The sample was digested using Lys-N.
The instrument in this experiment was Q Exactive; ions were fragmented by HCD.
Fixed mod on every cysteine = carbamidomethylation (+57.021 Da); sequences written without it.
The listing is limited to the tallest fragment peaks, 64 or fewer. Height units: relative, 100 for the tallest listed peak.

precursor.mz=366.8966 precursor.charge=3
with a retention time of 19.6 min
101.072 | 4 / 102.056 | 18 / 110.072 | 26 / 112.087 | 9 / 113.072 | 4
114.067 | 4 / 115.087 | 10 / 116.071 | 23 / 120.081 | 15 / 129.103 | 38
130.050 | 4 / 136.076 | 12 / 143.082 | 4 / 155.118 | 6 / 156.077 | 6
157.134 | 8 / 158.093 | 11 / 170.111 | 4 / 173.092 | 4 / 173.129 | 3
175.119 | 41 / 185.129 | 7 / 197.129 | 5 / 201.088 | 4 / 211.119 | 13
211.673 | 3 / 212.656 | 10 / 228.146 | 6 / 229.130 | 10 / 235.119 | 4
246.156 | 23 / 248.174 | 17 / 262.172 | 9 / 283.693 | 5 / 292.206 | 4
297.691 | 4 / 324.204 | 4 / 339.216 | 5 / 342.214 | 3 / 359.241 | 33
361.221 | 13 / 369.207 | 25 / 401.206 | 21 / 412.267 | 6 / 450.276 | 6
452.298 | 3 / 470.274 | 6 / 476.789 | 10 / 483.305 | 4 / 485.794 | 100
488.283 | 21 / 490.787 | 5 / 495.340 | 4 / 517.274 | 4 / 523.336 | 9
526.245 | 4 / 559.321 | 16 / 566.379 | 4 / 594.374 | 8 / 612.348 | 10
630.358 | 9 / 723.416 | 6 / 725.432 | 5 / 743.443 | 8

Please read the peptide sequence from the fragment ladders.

The uncharged mass of the precursor at m/z 366.8966 (3+) is 1097.668 Da.

y fragments, read from the C-terminus, starting with one water and one proton (19.018):
y1 175.119: +156.101 = R
y2 246.156: +71.037 = A
y3 359.241: +113.085 = L/I
y4 488.283: +129.042 = E
y5 559.321: +71.038 = A
y6 630.358: +71.037 = A
y7 743.443: +113.085 = L/I
End of the y ladder to MH+: 355.23 = residues not identified by this step

These singly charged ions give only part of the sequence: [355.23]LAAELAR. I and L are not distinguished.

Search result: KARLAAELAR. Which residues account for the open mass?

Gap 355.23 -> KAR (355.233)
The whole peptide comes to 1097.667 Da, against 1097.668 measured.

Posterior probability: 99%
Ion assignments: 102.056 E immonium | 112.087 R-NH3 immonium | 115.087 internal AA-CO | 143.082 internal AA | 157.134 internal LA-CO | 158.093 y1-NH3 | 170.111 b3-NH3^2 | 173.092 internal AE-CO | 175.119 y1 | 185.129 internal LA | 201.088 internal AE | 228.146 y2-H2O | 229.130 y2-NH3 | 246.156 y2 | 262.172 b5-NH3^2 | 297.691 b6-NH3^2 | 339.216 b3-NH3 | 342.214 y3-NH3 | 359.241 y3 | 361.221 prec-NH3^3 | 412.267 internal ARLA | 450.276 y8^2 | 452.298 b4-NH3 | 470.274 y4-H2O | 476.789 y9-H2O^2 | 485.794 y9^2 | 488.283 y4 | 523.336 b5-NH3 | 559.321 y5 | 594.374 b6-NH3 | 612.348 y6-H2O | 630.358 y6 | 723.416 b7-NH3 | 725.432 y7-H2O | 743.443 y7